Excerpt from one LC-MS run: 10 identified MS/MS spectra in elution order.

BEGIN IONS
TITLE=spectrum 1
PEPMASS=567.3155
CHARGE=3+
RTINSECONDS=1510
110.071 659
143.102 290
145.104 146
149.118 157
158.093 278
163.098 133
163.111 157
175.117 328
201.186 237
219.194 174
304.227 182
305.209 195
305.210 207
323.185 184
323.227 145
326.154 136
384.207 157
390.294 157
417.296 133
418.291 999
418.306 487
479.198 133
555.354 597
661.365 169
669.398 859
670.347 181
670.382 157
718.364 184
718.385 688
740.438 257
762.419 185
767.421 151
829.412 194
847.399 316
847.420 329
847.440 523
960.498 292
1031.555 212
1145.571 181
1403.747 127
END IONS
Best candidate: [iTRAQ8plex]-LHNAIEGGTQLSR
Estimated confidence: 0.99
Also possible: -
Identified fragments:
  110.071 imm H
  158.093 y_1-NH3
  175.117 y_1
  305.210 cleaved tag
  390.294 a_1
  418.291 b_1
  555.354 b_2
  661.365 y_6
  669.398 b_3
  718.385 y_7
  740.438 b_4
  829.412 y_8-H2O
  847.420 y_8
  960.498 y_9
  1031.555 y_10
  1145.571 y_11

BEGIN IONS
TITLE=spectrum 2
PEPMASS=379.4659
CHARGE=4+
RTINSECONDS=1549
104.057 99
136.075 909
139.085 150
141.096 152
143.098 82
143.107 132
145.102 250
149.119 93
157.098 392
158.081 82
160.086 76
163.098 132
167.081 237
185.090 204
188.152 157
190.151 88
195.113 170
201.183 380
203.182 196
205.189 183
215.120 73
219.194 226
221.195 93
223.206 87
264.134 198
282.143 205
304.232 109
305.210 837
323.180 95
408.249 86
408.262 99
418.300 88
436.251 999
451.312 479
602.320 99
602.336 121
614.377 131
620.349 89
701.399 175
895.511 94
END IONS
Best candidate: [iTRAQ8plex]-MPSPPSYK[iTRAQ8plex]
Estimated confidence: 0.99
Also possible: -
Identified fragments:
  136.075 imm Y
  264.134 internal-PSP-H2O
  282.143 internal-PSP
  305.210 cleaved tag
  408.262 a_1
  436.251 b_1
  451.312 y_1
  602.320 b_3-H2O
  614.377 y_2
  701.399 y_3
  895.511 y_5

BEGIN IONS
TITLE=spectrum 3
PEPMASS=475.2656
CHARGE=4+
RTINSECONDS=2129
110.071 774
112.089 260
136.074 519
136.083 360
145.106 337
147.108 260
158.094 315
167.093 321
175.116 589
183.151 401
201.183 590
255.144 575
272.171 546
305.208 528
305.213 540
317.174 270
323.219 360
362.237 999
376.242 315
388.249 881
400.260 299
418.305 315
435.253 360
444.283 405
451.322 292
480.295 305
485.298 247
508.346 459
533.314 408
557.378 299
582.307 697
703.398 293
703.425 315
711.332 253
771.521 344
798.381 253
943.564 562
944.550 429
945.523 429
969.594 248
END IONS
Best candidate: [iTRAQ8plex]-RIPQSTLSEFYPR
Estimated confidence: 0.99
Also possible: -
Identified fragments:
  136.074 imm Y
  158.094 y_1-NH3
  175.116 y_1
  255.144 y_2-NH3
  272.171 y_2
  305.213 cleaved tag
  400.260 b_4 2+
  435.253 b_5-NH3 2+
  485.298 b_6-H2O 2+
  557.378 b_2-NH3
  582.307 y_4
  711.332 y_5
  798.381 y_6
  969.594 b_6-H2O

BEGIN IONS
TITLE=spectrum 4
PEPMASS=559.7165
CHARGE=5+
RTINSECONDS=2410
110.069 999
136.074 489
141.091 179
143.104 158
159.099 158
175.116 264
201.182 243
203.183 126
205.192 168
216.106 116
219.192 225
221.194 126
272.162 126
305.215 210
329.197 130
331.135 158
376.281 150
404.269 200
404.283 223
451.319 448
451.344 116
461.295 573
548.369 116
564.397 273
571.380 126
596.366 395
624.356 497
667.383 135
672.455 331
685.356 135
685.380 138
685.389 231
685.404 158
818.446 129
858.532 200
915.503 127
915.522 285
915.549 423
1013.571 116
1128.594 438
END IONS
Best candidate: [iTRAQ8plex]-VGSHITGGDIYGIVNENSLIK[iTRAQ8plex]
Estimated confidence: 0.90
Also possible: -
Identified fragments:
  110.069 imm H
  136.074 imm Y
  272.162 internal-ITG
  305.215 cleaved tag
  376.281 a_1
  404.283 b_1
  451.319 y_1
  461.295 b_2
  564.397 y_2
  667.383 b_4-H2O
  685.389 b_4
  1013.571 b_8
  1128.594 b_9

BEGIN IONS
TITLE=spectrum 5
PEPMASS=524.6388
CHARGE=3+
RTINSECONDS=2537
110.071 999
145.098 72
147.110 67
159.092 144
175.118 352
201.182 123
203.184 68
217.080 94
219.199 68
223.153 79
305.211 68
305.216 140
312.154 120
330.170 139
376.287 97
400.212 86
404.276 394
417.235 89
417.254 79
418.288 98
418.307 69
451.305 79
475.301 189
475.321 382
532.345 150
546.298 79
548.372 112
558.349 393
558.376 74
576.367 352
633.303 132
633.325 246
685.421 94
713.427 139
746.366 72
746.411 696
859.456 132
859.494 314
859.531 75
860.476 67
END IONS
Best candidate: [iTRAQ8plex]-VATHLLSELER
Estimated confidence: 0.99
Also possible: -
Identified fragments:
  110.071 imm H
  175.118 y_1
  305.216 cleaved tag
  330.170 internal-LSE
  376.287 a_1
  404.276 b_1
  417.254 y_3
  475.321 b_2
  546.298 y_4
  548.372 a_3
  558.349 b_3-H2O
  576.367 b_3
  633.325 y_5
  713.427 b_4
  746.411 y_6
  859.494 y_7

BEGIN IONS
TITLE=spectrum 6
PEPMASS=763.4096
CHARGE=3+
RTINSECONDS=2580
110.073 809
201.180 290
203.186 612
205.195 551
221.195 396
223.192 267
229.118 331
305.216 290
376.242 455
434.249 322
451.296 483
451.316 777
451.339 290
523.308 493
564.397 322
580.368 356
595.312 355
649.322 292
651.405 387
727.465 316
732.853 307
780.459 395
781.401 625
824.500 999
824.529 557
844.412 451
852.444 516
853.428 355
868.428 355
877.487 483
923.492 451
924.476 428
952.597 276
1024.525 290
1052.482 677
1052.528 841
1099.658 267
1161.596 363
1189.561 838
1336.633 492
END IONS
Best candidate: [iTRAQ8plex]-AFEEAAEHFQPYIK[iTRAQ8plex]
Estimated confidence: 0.99
Also possible: -
Identified fragments:
  110.073 imm H
  451.316 y_1
  523.308 b_2
  564.397 y_2
  727.465 y_3
  732.853 b_10 2+
  781.401 b_4
  824.529 y_4
  852.444 b_5
  923.492 b_6
  1024.525 a_7
  1052.528 b_7
  1099.658 y_6
  1189.561 b_8
  1336.633 b_9

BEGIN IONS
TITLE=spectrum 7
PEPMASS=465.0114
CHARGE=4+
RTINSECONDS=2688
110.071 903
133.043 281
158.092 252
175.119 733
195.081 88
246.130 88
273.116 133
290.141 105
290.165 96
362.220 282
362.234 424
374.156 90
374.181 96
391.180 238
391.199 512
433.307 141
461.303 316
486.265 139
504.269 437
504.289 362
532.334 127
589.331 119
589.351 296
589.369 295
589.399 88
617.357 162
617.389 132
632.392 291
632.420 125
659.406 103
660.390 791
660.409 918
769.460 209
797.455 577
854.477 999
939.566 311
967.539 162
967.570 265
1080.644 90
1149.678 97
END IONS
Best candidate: [iTRAQ8plex]-GVAGAHGLLC[Carbamidomethyl]LLTDR
Estimated confidence: 0.99
Also possible: -
Identified fragments:
  110.071 imm H
  133.043 imm C(cam)
  158.092 y_1-NH3
  175.119 y_1
  273.116 y_2-NH3
  290.141 y_2
  362.234 b_1
  391.199 y_3
  433.307 a_2
  461.303 b_2
  486.265 y_4-H2O
  504.269 y_4
  532.334 b_3
  589.369 b_4
  617.357 y_5
  660.390 b_5
  769.460 a_6
  797.455 b_6
  854.477 b_7
  939.566 a_8
  967.570 b_8
  1080.644 b_9

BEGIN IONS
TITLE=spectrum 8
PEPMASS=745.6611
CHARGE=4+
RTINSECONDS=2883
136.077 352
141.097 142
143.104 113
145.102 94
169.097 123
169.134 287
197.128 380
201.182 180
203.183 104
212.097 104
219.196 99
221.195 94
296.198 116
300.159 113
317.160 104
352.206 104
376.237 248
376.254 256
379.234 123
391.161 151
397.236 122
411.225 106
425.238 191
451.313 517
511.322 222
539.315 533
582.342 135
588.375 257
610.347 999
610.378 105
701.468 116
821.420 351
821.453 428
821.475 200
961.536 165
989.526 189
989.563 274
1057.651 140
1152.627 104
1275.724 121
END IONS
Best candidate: [iTRAQ8plex]-AYAPGGPAYQPVVEAFGADILHK[iTRAQ8plex]
Estimated confidence: 0.90
Also possible: -
Identified fragments:
  136.077 imm Y
  169.097 internal-AP
  169.134 internal-PV-CO
  197.128 internal-PV
  296.198 internal-PVV
  376.254 b_1
  391.161 internal-FGAD
  425.238 internal-PVVE
  451.313 y_1
  511.322 a_2
  539.315 b_2
  588.375 y_2
  610.347 b_3
  701.468 y_3
  821.453 b_6
  961.536 a_8
  989.526 b_8
  1057.651 y_7
  1275.724 y_9

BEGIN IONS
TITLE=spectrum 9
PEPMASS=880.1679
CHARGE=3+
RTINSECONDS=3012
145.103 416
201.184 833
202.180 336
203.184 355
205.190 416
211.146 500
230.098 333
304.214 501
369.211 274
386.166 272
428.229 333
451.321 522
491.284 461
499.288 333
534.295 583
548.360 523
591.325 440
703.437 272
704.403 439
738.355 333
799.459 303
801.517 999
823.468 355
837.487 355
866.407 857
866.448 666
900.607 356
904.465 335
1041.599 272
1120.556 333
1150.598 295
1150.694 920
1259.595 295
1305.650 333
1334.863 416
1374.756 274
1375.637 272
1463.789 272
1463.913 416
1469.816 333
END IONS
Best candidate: [iTRAQ8plex]-NDGFQPLVEALSYVPRPK[iTRAQ8plex]
Estimated confidence: 0.90
Also possible: -
Identified fragments:
  451.321 y_1
  534.295 b_2
  548.360 y_2
  801.517 y_4
  866.448 b_5
  900.607 y_5
  1150.694 y_7

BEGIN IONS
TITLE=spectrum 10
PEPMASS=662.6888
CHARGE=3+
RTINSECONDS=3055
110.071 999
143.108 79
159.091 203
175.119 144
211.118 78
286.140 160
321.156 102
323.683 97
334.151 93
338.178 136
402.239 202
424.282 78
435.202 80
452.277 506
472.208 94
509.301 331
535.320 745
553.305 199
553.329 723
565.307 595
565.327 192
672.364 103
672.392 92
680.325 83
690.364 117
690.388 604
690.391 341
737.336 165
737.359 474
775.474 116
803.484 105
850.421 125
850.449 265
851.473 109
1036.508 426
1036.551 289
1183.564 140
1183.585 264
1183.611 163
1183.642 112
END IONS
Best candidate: [iTRAQ8plex]-FTHLFWLGDLNYR
Estimated confidence: 0.99
Also possible: -
Identified fragments:
  110.071 imm H
  159.091 imm W
  175.119 y_1
  286.140 internal-LGD
  321.156 y_2-NH3
  338.178 y_2
  402.239 b_4 2+
  424.282 a_1
  435.202 y_3-NH3
  452.277 b_1
  535.320 b_2-H2O
  553.329 b_2
  565.307 y_4
  672.364 b_3-H2O
  680.325 y_5
  690.388 b_3
  737.359 y_6
  775.474 a_4
  803.484 b_4
  850.449 y_7
  1036.508 y_8
  1183.585 y_9

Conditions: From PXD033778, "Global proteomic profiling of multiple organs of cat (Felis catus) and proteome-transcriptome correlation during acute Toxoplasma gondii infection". Species sampled: Felis catus. Experimental condition: time: 7 days post-infection. Proteolysis: trypsin. Spectrometer: TripleTOF 5600.